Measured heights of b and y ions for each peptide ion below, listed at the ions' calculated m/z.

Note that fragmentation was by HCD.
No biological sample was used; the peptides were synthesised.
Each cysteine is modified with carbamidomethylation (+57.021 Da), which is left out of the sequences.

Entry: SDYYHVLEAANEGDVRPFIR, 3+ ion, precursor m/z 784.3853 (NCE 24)
175.119	6	y1
203.066	2	b2
366.130	17	b3
394.250	41	y6^2
480.275	8	y8^2
529.193	3	b4
532.324	3	y4
544.796	2	y9^2
601.817	1	y10^2
637.336	6	y11^2
666.252	25	b5
672.855	21	y12^2
737.376	24	y13^2
765.320	35	b6
787.494	6	y6
793.918	100	y14^2
843.452	60	y15^2
878.404	11	b7
910.416	2	b16^2
911.982	43	y16^2
993.513	11	y17^2
1007.447	6	b8
1075.045	2	y18^2
1078.484	3	b9
1089.019	2	b19^2
1149.521	1	b10
1392.607	2	b12
1564.655	9	b14

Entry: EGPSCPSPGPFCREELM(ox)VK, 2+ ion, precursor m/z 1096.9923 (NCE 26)
246.181	6	y2
393.217	24	y3
506.301	23	y4
531.187	29	b5
635.343	6	y5
715.272	7	b7
831.903	45	y14^2
911.918	8	y15^2
974.405	25	b17^2
1003.960	46	y17^2
1023.940	50	b18^2
1032.471	100	y18^2
1080.518	7	y8
1478.713	20	y12
1662.798	9	y14

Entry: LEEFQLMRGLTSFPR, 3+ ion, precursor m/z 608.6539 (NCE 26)
175.119	1	y1
243.134	24	b2
272.172	1	y2
304.164	1	y5^2
372.177	5	b3
419.240	1	y3
467.267	3	y8^2
506.272	2	y4
519.245	1	b4
524.268	1	b8^2
532.787	6	y9^2
552.779	1	b9^2
589.329	9	y10^2
607.320	6	y5
609.321	9	b10^2
647.304	1	b5
653.358	11	y11^2
659.845	1	b11^2
720.404	1	y6
726.893	20	y12^2
760.388	1	b6
777.425	2	y7
791.414	100	y13^2
855.935	24	y14^2
1104.551	1	b9

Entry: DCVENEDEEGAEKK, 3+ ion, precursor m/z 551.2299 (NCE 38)
147.113	34	y1
275.208	54	y2
276.065	100	b2
331.179	3	y6^2
375.133	18	b3
395.701	4	y7^2
404.250	14	y3
453.214	5	y8^2
475.287	9	y4
504.176	10	b4
517.735	5	y9^2
532.309	77	y5
574.757	13	y10^2
618.219	4	b5
639.278	14	y11^2
661.352	47	y6
688.812	9	y12^2
747.261	7	b6
790.394	48	y7
905.421	47	y8
1034.464	20	y9
1148.507	28	y10
1277.549	7	y11

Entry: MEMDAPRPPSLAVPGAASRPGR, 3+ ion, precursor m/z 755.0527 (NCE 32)
175.119	6	y1
261.090	21	b2
322.185	2	y6^2
329.193	8	y3
392.131	2	b3
434.741	100	y9^2
484.275	10	y10^2
507.158	5	b4
556.747	3	b10^2
572.326	3	y5
578.195	3	b5
613.289	6	b11^2
643.363	3	y6
648.807	12	b12^2
698.342	3	b13^2
714.401	2	y7
716.905	17	y15^2
746.868	2	b14^2
771.422	7	y8
831.349	6	b7
843.482	8	y17^2
868.475	60	y9
879.000	5	y18^2
936.514	6	y19^2
967.543	4	y10
967.982	3	b19^2
1002.034	8	y20^2
1016.509	5	b20^2
1038.580	3	y11
1045.020	3	b21^2
1112.486	4	b10
1225.570	6	b11
1296.608	27	b12
1395.676	18	b13

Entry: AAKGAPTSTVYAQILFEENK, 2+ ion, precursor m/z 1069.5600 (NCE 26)
261.156	7	y2
328.198	11	b4
390.198	9	y3
399.235	100	b5
519.241	8	y4
666.309	10	y5
779.393	20	y6
870.446	10	y15^2
884.484	10	b10
996.507	7	b19^2
998.523	42	y18^2
1020.536	7	y8
1047.547	13	b11
1091.573	12	y9
1254.636	12	y10
1359.727	10	b14
1454.753	7	y12
1739.885	31	y15

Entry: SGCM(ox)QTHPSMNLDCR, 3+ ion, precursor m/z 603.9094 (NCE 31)
145.061	26	b2
175.119	6	y1
305.091	20	b3
335.150	97	y2
450.177	18	y3
452.127	4	b4
496.718	49	y8^2
563.261	12	y4
565.247	18	y9^2
615.771	11	y10^2
624.234	3	b11^2
677.304	26	y5
679.801	15	y11^2
680.776	3	b12^2
753.318	65	y12^2
808.344	19	y6
818.292	8	b7
818.305	8	b14^2
833.334	23	y13^2
861.844	8	y14^2
895.376	26	y7
992.429	100	y8

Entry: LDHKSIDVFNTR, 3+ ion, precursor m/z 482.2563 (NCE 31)
175.119	8	y1
229.118	8	b2
269.143	8	y4^2
276.167	9	y2
291.156	3	b5^2
318.677	2	y5^2
347.698	3	b6^2
366.177	7	b3
376.190	1	y6^2
390.210	50	y3
405.211	19	b7^2
432.732	1	y7^2
454.745	8	b8^2
476.248	18	y8^2
494.272	6	b4
528.280	1	b9^2
537.278	100	y4
540.296	7	y9^2
581.304	14	b5
608.825	20	y10^2
636.346	35	y5
666.339	12	y11^2
694.388	5	b6
751.373	30	y6
809.415	12	b7
864.457	5	y7
908.484	5	b8
951.489	20	y8
1079.584	7	y9

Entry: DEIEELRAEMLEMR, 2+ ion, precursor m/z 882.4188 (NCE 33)
175.119	45	y1
245.077	22	b2
306.159	92	y2
487.203	6	b4
574.799	32	y9^2
639.321	22	y10^2
679.327	11	y5
760.384	55	y12^2
808.369	6	y6
824.905	100	y13^2
879.406	23	y7
885.431	7	b7
1085.511	11	b9
1458.678	32	b12

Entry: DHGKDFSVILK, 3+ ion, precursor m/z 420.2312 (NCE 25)
147.113	97	y1
187.144	7	y3^2
253.093	49	b2
260.197	36	y2
277.122	13	b5^2
350.656	21	b6^2
353.729	8	y6^2
373.281	29	y3
443.706	27	b8^2
472.349	31	y4
475.289	100	y8^2
500.248	37	b9^2
503.800	58	y9^2
556.790	11	b10^2
559.381	41	y5
706.450	18	y6
886.405	16	b8
999.489	14	b9

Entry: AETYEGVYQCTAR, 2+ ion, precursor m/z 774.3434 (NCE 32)
175.119	13	y1
201.087	37	b2
246.156	6	y2
302.135	26	b3
347.204	6	y3
399.682	1	y6^2
465.198	3	b4
507.234	20	y4
542.248	1	y9^2
594.241	2	b5
623.780	1	y10^2
635.293	24	y5
651.262	2	b6
750.330	1	b7
798.356	85	y6
897.425	18	y7
954.446	100	y8
1083.489	58	y9
1246.552	21	y10
1347.600	11	y11

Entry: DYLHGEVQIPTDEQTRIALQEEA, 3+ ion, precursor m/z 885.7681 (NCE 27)
219.098	11	y2
348.140	22	y3
471.719	25	b8^2
476.199	19	y4
528.261	22	b9^2
529.241	16	b4
586.262	10	b5
589.283	8	y5
660.320	7	y6
715.305	23	b6
800.894	11	y14^2
814.373	33	b7
857.436	8	y15^2
929.505	8	y8
941.950	25	b16^2
942.432	96	b8
998.492	35	b17^2
1030.553	7	y9
1034.011	78	b18^2
1055.516	100	b9
1090.553	74	b19^2
1154.582	68	b20^2
1219.103	27	b21^2

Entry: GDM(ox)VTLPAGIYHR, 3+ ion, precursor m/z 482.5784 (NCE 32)
156.593	1	y2^2
173.056	4	b2
175.119	14	y1
238.124	8	y3^2
294.666	3	y4^2
312.178	12	y2
320.091	30	b3
323.177	7	y5^2
358.696	3	y6^2
407.222	100	y7^2
419.159	2	b4
463.764	8	y8^2
475.241	43	y3
514.288	1	y9^2
520.207	3	b5
563.822	1	y10^2
588.325	6	y4
633.291	3	b6
637.340	1	y11^2
645.347	40	y5
716.384	26	y6
801.381	1	b8
813.437	44	y7
858.403	1	b9
926.521	2	y8
1027.568	2	y9
1126.637	1	y10